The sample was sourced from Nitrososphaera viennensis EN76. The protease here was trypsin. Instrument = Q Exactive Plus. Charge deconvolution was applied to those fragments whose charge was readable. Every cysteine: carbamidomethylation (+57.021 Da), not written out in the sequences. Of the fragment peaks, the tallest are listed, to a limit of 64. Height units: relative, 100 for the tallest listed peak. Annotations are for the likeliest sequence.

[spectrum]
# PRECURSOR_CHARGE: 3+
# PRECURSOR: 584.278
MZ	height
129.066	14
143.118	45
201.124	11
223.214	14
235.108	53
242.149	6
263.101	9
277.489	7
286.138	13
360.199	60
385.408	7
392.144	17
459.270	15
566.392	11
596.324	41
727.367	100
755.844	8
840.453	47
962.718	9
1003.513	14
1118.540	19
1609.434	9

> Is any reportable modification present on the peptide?
The answer is no.

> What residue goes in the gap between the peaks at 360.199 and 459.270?
The spacing of 99.071 matches valine (V), whose residue mass is 99.068.

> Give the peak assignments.
129.066	b2
235.108	int(DF-CO)
242.149	b3
263.101	int(DF)
286.138	int(GLD)
360.199	y3
392.144	int(DFE)
459.270	y4
596.324	y5
727.367	y6
840.453	y7
1003.513	y8
1118.540	y9

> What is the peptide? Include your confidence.
AGLDFEDYIMHVGQR, 99%

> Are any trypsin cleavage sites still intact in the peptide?
No missed sites.